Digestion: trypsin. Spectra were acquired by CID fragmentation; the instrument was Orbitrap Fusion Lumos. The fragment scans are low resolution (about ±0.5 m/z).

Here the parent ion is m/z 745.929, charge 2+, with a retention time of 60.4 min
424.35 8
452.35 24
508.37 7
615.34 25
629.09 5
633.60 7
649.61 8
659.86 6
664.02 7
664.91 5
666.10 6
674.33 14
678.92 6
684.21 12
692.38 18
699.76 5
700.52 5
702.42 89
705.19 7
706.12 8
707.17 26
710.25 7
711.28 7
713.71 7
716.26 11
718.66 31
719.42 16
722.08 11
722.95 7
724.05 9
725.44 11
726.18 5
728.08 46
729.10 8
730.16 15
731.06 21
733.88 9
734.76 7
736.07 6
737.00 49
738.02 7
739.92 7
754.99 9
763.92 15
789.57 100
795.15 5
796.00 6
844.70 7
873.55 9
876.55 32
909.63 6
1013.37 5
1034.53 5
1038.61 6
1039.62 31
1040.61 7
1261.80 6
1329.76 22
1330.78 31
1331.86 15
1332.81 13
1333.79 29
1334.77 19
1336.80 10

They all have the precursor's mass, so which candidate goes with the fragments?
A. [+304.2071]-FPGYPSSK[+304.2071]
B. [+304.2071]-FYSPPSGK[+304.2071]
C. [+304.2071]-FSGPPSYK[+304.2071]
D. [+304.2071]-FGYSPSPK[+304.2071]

Choose B, [+304.2071]-FYSPPSGK[+304.2071]. Number of matched b and y ions: 4 for A, 8 for B, 3 for C and 3 for D.

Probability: 99%
Fragment ions: 424.35: a1 | 452.35: b1 | 508.37: y2 | 615.34: b2 | 674.33: a3 | 692.38: y4 | 702.42: b3 | 737.00: parent-H2O++ | 789.57: y5 | 876.55: y6 | 1039.62: y7 | 1040.61: b7